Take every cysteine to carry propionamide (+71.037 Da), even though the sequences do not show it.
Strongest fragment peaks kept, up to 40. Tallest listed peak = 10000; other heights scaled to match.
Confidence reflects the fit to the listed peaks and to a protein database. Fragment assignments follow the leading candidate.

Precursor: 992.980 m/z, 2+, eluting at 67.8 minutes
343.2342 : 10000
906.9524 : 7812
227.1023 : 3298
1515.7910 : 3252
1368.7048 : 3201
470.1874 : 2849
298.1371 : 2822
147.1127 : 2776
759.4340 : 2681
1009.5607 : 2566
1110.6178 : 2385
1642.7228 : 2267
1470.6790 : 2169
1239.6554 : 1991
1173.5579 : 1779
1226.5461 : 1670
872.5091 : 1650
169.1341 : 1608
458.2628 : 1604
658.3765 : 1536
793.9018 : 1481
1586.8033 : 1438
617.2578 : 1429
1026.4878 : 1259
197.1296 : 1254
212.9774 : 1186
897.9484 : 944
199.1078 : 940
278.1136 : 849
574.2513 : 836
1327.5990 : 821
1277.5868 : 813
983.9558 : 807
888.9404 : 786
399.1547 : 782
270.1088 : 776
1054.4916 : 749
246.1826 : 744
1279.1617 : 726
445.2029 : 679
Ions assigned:
147.1127,y1 +K
246.1826,y2 +V
343.2342,y3 +P
458.2628,y4 +D
658.3765,y6 +SL
759.4340,y7 +T
872.5091,y8 +L
1009.5607,y9 +H
1110.6178,y10 +T
1239.6554,y11 +E
1368.7048,y12 +E
1515.7910,y13 +F
1586.8033,y14 +A
793.9018,y14++
906.9524,y16++ +PE
270.1088,b3 +GDP
399.1547,b4 +E
470.1874,b5 +A
617.2578,b6 +F
1226.5461,b11
1327.5990,b12 +T
1642.7228,b15 +SLD
897.9484,y16-H2O++
169.1341,internal-PV-CO
197.1296,internal-PV
199.1078,internal-PE-CO
227.1023,internal-PE
574.2513,internal-PEAFE
Assignment: GDPEAFEETHLTSLDPVK - 99%
PTMs: none
Elemental formula: C87H133N21O32
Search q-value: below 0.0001
Protein: Pyridoxine-5'-phosphate oxidase (PNPO, Q5E9K3)
Measured neutral mass: 1983.945 Da
Order not shown by the fragments: G1-D2, S13-L14

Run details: Sample from Bos taurus. Sample details: strain: German Holstein; material: kidney cortex and medulla; medium: total mixed ration, 15% crude protein. Proteolysis: trypsin. The peptides were measured on Q Exactive HF.